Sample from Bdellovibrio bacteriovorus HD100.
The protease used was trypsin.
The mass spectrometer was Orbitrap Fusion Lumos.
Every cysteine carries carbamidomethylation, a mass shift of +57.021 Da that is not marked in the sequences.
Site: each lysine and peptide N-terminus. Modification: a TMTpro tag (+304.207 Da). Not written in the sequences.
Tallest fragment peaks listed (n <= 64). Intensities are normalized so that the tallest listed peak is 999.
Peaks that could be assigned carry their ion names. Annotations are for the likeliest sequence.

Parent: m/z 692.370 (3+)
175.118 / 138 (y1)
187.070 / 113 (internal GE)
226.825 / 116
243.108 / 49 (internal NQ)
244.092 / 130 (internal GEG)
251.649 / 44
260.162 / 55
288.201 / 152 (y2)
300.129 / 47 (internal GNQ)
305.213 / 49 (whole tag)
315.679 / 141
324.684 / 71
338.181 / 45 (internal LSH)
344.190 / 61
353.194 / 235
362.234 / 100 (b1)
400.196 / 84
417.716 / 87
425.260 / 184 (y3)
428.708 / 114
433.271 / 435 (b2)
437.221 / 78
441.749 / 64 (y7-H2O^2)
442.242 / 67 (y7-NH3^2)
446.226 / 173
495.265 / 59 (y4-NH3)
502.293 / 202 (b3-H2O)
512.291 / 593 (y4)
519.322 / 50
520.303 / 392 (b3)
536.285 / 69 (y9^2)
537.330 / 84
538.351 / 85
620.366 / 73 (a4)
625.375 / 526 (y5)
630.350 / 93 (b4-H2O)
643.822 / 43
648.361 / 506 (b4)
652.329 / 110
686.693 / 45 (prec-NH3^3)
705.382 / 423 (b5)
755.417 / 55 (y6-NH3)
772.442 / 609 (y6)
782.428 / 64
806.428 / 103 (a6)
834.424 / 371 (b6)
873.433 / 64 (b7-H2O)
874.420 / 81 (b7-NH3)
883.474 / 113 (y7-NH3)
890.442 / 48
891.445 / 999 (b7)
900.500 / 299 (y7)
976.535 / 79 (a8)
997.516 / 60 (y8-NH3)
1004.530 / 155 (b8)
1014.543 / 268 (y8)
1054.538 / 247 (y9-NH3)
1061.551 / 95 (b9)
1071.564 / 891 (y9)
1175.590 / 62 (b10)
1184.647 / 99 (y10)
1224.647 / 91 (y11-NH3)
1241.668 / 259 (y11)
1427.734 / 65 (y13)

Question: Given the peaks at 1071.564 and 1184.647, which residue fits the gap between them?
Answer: With a residue mass of 113.084, leucine or isoleucine (L/I) matches the gap of 113.083.

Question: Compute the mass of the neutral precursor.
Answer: With 1.00728 as the proton mass, (m/z − 1.00728) × 3 = 2074.088 Da.

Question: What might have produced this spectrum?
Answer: GASQGEGLGNQFLSHIR
Confidence: 99%